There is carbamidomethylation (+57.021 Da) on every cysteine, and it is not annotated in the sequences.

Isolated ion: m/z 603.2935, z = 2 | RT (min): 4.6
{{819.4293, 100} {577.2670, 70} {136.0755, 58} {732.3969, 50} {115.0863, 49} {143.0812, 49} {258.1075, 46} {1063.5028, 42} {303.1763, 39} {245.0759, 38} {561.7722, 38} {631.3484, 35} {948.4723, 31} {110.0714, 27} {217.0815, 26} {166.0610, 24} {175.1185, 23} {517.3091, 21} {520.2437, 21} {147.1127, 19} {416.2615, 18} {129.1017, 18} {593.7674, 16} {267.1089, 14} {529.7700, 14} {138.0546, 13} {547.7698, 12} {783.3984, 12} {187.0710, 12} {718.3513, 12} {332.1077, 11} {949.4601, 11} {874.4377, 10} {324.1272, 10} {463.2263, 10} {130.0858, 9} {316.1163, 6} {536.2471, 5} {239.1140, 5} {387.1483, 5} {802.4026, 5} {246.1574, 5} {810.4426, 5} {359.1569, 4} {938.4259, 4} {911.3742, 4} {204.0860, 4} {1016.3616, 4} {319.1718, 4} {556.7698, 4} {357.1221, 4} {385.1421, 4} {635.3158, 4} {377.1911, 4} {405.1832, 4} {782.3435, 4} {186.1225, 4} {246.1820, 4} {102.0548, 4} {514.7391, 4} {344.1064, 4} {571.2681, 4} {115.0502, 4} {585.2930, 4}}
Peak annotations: [(175.1185, "y1"), (246.1574, "y2"), (303.1763, "y3"), (416.2615, "y4"), (517.3091, "y5"), (631.3484, "y6"), (732.3969, "y7"), (819.4293, "y8"), (948.4723, "y9"), (1063.5028, "y10"), (143.0812, "b2"), (258.1075, "b3"), (387.1483, "b4"), (802.4026, "y8-NH3"), (115.0863, "a2"), (359.1569, "a4"), (187.0710, "internal-AD"), (217.0815, "internal-ES"), (245.0759, "internal-DE"), (332.1077, "internal-DES"), (102.0548, "imm E")]
Proposed peptides:
  AADESTNTIGAR, probability 99%
Modifications: none | Chemical formula: C47H80N16O21 | Monoisotopic mass: 1204.5684 Da | Backbone bonds with an ion: 10 of 11 | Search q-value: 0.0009 | From protein: Fructose-bisphosphate aldolase (fba, Q86A67) | Organism: Dictyostelium discoideum | Specificity: one end was not made by the enzyme

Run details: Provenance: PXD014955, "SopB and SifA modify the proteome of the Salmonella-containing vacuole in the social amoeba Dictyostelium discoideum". Species in the dataset: Dictyostelium discoideum and Salmonella enterica subsp. enterica serovar Typhimurium str. 14028S. Sample details: fraction: gel slice 6. The protein sample was treated with trypsin for digestion. The instrument was Q Exactive, and the fragmentation method was HCD.